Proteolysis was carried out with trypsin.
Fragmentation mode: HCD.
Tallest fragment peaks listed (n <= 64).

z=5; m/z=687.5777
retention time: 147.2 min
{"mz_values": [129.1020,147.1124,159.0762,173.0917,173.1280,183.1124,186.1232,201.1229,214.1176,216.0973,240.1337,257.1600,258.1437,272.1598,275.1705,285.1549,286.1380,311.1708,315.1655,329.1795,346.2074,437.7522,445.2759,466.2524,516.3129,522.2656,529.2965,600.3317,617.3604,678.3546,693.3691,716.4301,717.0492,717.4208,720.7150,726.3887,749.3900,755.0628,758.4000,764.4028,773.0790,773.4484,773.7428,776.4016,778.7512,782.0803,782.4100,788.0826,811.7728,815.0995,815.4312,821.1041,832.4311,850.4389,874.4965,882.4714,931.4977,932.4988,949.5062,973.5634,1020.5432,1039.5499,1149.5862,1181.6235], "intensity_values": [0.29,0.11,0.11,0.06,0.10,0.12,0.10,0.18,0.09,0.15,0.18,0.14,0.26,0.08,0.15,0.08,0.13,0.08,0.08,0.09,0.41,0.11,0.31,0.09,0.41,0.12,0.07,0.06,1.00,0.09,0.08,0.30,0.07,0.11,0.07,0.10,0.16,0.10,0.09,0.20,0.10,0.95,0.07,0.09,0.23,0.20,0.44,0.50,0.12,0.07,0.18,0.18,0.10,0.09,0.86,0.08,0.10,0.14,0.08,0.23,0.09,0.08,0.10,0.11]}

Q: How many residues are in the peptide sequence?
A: Number of residues: 35.

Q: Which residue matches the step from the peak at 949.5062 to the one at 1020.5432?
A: Delta = 71.0370; match: alanine (A) (residue mass 71.0371).

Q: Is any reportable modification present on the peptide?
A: Modifications to report: none.

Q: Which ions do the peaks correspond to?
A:
| m/z | ion |
|---|---|
| 147.1124 | y1 |
| 275.1705 | y2 |
| 346.2074 | y3 |
| 445.2759 | y4 |
| 516.3129 | y5 |
| 617.3604 | y6 |
| 716.4301 | y7 |
| 773.4484 | y8 |
| 874.4965 | y9 |
| 437.7522 | y9++ |
| 973.5634 | y10 |
| 286.1380 | b3 |
| 522.2656 | b5 |
| 678.3546 | b7 |
| 749.3900 | b8 |
| 850.4389 | b9 |
| 949.5062 | b10 |
| 1020.5432 | b11 |
| 1149.5862 | b12 |
| 882.4714 | b17++ |
| 1039.5499 | b20++ |
| 693.3691 | b20+++ |
| 726.3887 | b21+++ |
| 764.4028 | b23+++ |
| 1181.6235 | b24++ |
| 788.0826 | b24+++ |
| 821.1041 | b25+++ |
| 129.1020 | y1-H2O |
| 257.1600 | y2-H2O |
| 329.1795 | y3-NH3 |
| 600.3317 | y6-NH3 |
| 832.4311 | b9-H2O |
| 931.4977 | b10-H2O |
| 466.2524 | b10-H2O++ |
| 159.0762 | a2 |
| 258.1437 | a3 |
| 173.0917 | AT internal |
| 173.1280 | TV-CO internal |
| 183.1124 | TV-H2O internal |
| 186.1232 | NV-CO internal |
| 201.1229 | TV internal |
| 214.1176 | NV internal |
| 216.0973 | TN internal |
| 272.1598 | VAT internal |
| 285.1549 | VGGA internal |
| 315.1655 | VTN internal |

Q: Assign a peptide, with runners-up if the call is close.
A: EGVVHGVATVAEKTKEQVTNVGGAVVTGVTAVAQK (0.99)

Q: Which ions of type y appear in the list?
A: y1, y2, y3, y4, y5, y6, y7, y8, y9 and y10.

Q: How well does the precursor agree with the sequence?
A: The error is -1.6 ppm, given a calculated m/z of 687.5788.

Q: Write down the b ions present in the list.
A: b3, b5, b7, b8, b9, b10, b11, b12, b17, b20, b21, b23, b24 and b25.